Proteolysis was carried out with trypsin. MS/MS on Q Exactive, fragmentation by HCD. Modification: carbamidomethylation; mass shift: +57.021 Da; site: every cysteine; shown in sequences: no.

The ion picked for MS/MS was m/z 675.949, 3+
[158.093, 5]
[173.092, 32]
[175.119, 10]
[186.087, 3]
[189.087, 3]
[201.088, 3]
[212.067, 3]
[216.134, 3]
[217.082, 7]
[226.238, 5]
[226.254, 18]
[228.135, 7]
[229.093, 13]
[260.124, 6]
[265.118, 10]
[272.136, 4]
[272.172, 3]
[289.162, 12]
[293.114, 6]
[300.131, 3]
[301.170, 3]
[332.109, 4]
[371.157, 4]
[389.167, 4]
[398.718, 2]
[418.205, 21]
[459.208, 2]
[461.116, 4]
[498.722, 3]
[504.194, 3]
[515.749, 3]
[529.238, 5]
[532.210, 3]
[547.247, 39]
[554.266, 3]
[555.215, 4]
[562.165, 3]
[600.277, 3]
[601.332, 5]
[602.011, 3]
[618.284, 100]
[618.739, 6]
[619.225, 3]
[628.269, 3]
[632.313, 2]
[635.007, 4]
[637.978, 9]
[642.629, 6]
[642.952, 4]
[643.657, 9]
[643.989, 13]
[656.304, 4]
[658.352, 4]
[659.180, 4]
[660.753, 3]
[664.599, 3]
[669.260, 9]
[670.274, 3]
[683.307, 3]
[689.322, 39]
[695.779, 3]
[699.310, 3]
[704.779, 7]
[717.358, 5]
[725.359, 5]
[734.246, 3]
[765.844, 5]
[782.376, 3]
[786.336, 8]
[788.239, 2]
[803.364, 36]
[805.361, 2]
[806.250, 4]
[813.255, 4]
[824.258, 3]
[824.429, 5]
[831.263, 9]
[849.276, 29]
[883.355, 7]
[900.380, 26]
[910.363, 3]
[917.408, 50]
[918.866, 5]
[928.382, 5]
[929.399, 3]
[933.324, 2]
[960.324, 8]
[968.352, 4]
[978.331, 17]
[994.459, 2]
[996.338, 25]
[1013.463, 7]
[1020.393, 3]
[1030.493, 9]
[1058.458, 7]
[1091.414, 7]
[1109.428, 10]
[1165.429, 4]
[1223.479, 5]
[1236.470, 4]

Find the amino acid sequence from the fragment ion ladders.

The precursor sits at m/z 675.949 with charge 3+, so the neutral mass is 2024.825 Da.

Starting from water plus a proton (19.018), the y series reads from the C-terminus:
y1 175.119: +156.101 = R
y2 289.162: +114.043 = N
y3 418.205: +129.043 = E
y4 547.247: +129.042 = E
y5 618.284: +71.037 = A
y6 689.322: +71.038 = A
y7 803.364: +114.042 = N
y8 917.408: +114.044 = N
y9 1030.493: +113.085 = L/I
End of the y ladder to MH+: 995.34 = a gap of unknown composition

The b series is read from the N-terminus and starts from a proton (1.007):
b2 173.092: +172.085 = a mass that would fit A + T
b3 260.124: +87.032 = S
b4 389.167: +129.043 = E
b5 504.194: +115.027 = D
b6 619.225: +115.031 = D
b7 734.246: +115.021 = D
b8 849.276: +115.030 = D
b9 996.338: +147.062 = F
b10 1109.428: +113.090 = L/I
b11 1223.479: +114.051 = N

These steps get as far as [172.085]SEDDDDFLNNAAEENR, leaving the gaps open. Leu and Ile weigh the same, so both are written L.

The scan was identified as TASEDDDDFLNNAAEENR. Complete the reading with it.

Gap 172.085 -> TA (172.085)
The whole peptide comes to 2024.820 Da, against 2024.825 measured.

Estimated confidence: 99%
Ion assignments:
| m/z | ion |
|---|---|
| 175.119 | y1 |
| 289.162 | y2 |
| 418.205 | y3 |
| 547.247 | y4 |
| 618.284 | y5 |
| 689.322 | y6 |
| 803.364 | y7 |
| 917.408 | y8 |
| 459.208 | y8^2+ |
| 1030.493 | y9 |
| 515.749 | y9^2+ |
| 173.092 | b2 |
| 260.124 | b3 |
| 389.167 | b4 |
| 504.194 | b5 |
| 619.225 | b6 |
| 734.246 | b7 |
| 849.276 | b8 |
| 996.338 | b9 |
| 1109.428 | b10 |
| 1223.479 | b11 |
| 158.093 | y1-NH3 |
| 272.136 | y2-NH3 |
| 529.238 | y4-H2O |
| 600.277 | y5-H2O |
| 786.336 | y7-NH3 |
| 900.380 | y8-NH3 |
| 1013.463 | y9-NH3 |
| 918.866 | y16-NH3^2+ |
| 371.157 | b4-H2O |
| 831.263 | b8-H2O |
| 978.331 | b9-H2O |
| 1091.414 | b10-H2O |
| 968.352 | a9 |
| 670.274 | p-NH3^3+ |
| 186.087 | int. NA |
| 189.087 | int. SE-CO |
| 201.088 | int. AE |
| 217.082 | int. SE |
| 228.135 | int. LN |
| 229.093 | int. NN |
| 300.131 | int. NNA |
| 332.109 | int. SED |
| 461.116 | int. DDDD |